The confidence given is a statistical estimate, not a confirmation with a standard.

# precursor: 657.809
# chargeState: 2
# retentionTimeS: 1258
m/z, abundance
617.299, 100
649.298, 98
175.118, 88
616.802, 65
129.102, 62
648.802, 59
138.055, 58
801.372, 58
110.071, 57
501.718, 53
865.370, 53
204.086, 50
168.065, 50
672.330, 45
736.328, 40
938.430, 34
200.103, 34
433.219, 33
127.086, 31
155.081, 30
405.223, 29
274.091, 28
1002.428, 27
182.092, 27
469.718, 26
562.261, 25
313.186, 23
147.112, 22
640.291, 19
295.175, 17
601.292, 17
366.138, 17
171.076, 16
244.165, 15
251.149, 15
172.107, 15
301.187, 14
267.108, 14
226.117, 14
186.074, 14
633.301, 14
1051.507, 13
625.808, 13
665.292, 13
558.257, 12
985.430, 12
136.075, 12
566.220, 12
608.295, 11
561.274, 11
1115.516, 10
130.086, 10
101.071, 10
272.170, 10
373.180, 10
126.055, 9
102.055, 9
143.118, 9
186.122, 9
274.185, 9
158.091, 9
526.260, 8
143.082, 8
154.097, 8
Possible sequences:
* QALHEAVEM(+15.99)DR: 0.99
Modifications: oxidation on M9
Molecular formula: C53H87N17O20S
Theoretical neutral mass: 1313.6034 Da
Matched intensity: 57%
Taxon: Homo sapiens
Fragment ions: 175.12 -> y1, 566.22 -> y4, 665.29 -> y5, 736.33 -> y6, 865.37 -> y7, 1002.43 -> y8, 501.72 -> y8^2, 1115.52 -> y9, 558.26 -> y9^2, 200.10 -> b2, 313.19 -> b3, 158.09 -> y1-17, 373.18 -> y3-64, 601.29 -> y5-64, 672.33 -> y6-64, 801.37 -> y7-64, 938.43 -> y8-64, 469.72 -> y8-64^2, 526.26 -> y9-64^2, 182.09 -> b2-18, 295.18 -> b3-18, 433.22 -> b4-17, 561.27 -> b5-18, 562.26 -> b5-17, 633.30 -> b6-17, 101.07 -> a1, 172.11 -> a2, 625.81 -> parent-64^2, 648.80 -> parent-18^2, 649.30 -> parent-17^2, 251.15 -> LH internal, 267.11 -> HE internal, 102.06 -> Imm-E, 110.07 -> Imm-H

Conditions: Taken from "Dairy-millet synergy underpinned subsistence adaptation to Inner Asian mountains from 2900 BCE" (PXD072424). Sampled organism(s): Homo sapiens. Conditions of this sample: material: dental calculus; extract: EDTA demineralization, FASP tryptic digest. Enzyme: trypsin. MS used: Q Exactive HF.